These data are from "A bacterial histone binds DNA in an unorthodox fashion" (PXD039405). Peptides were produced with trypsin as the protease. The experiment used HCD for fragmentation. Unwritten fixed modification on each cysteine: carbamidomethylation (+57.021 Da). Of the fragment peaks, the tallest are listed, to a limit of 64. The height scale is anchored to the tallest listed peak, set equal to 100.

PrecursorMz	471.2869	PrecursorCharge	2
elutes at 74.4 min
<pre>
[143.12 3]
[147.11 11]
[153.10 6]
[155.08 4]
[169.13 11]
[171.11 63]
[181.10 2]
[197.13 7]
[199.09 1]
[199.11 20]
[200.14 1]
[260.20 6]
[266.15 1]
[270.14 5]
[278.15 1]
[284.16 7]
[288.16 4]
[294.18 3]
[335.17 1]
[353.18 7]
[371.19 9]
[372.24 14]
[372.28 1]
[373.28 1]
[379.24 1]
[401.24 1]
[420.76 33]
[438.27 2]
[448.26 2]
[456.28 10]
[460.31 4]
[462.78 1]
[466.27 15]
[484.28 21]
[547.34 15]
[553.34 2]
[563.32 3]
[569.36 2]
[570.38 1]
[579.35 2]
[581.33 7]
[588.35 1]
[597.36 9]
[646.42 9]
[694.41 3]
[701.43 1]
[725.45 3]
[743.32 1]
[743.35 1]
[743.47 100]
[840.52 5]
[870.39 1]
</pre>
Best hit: TPPVSSLIK
Estimated confidence: confident, 99%
Molecular formula: C43H76N10O13; Theoretical neutral mass: 940.5593 Da; Share of listed intensity explained: 83%; Backbone bonds with an ion: 8 of 8; Protein match: Large ribosomal subunit protein uL11 (rplK, P62432); Protein positions: 72-80; Taxon: Bdellovibrio bacteriovorus; Observed mass: 940.559 Da; Order taken from the database: none
Peak identities: y1 147.11; int PV-CO 169.13; a2 171.11; b2-H2O 181.10; int PV 197.13; b2 199.11; y2 260.20; int PVS-H2O 266.15; int SSL-H2O 270.14; b3-H2O 278.15; int PVS 284.16; int SSL 288.16; int PPV 294.18; int PVSS 371.19; y7^2+ 372.24; y3 373.28; int SSLI 401.24; y8^2+ 420.76; y4 460.31; int PVSSL 484.28; y5 547.34; int PPVSSL 581.33; int PVSSLI 597.36; y6 646.42; y7-H2O 725.45; y7 743.47; y8 840.52